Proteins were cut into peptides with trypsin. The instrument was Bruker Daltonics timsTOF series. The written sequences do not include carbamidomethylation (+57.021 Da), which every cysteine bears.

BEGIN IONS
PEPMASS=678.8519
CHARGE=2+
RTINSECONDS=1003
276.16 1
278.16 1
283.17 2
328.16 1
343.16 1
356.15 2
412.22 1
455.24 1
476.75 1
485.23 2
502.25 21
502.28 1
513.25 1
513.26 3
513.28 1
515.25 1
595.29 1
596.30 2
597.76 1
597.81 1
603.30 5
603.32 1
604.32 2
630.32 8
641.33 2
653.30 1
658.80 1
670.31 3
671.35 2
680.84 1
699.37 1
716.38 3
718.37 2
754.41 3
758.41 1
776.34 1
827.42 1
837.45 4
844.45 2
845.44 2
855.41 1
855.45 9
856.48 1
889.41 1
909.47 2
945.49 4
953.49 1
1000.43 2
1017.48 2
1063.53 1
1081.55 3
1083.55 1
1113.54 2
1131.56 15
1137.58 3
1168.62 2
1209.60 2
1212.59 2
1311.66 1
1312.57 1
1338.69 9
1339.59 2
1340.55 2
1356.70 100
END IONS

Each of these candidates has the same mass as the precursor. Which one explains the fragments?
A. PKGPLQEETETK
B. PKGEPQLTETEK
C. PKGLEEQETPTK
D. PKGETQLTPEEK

Result: D, PKGETQLTPEEK.

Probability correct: 99%
Annotation: 276.16 = y2, 502.25 = y4, 603.30 = y5, 716.38 = y6, 844.45 = y7, 945.49 = y8, 1131.56 = y10, 630.32 = y11(2+), 283.17 = b3, 412.22 = b4, 513.26 = b5, 641.33 = b6, 754.41 = b7, 855.45 = b8, 476.75 = b9(2+), 1081.55 = b10, 485.23 = y4-17, 827.42 = y7-17, 1113.54 = y10-18, 837.45 = b8-18, 1063.53 = b10-18, 1356.70 = p